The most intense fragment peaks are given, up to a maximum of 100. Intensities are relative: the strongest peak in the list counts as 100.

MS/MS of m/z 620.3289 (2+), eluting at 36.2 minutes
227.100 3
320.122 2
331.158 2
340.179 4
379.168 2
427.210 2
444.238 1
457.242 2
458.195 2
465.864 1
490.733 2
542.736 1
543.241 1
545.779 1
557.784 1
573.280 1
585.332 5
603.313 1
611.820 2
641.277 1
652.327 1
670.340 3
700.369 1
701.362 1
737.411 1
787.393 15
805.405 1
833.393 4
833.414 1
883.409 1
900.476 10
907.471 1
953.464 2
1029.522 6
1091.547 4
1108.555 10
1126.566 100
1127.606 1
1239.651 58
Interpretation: IPELSDKYFK
Probability: 99%
Modified residues: none
Chemical formula: C59H90N12O17
Monoisotopic mass: 1238.6547 Da
Precursor error: -9.2 ppm
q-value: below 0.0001
Measured neutral mass: 1238.643 Da
Order not fixed by the main ion series: Y8-K10
What each peak is: y9 (1126.57), prec (1239.65), y6 (787.39), y7 (900.48), y9-18 (1108.56), y8 (1029.52), y4 (585.33), b3 (340.18), internal PELSDK (670.34), internal PE (227.10), prec-17^2 (611.82), y3 (457.24), internal SDK (331.16), y5 (700.37)

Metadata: The proteins were cleaved with trypsin.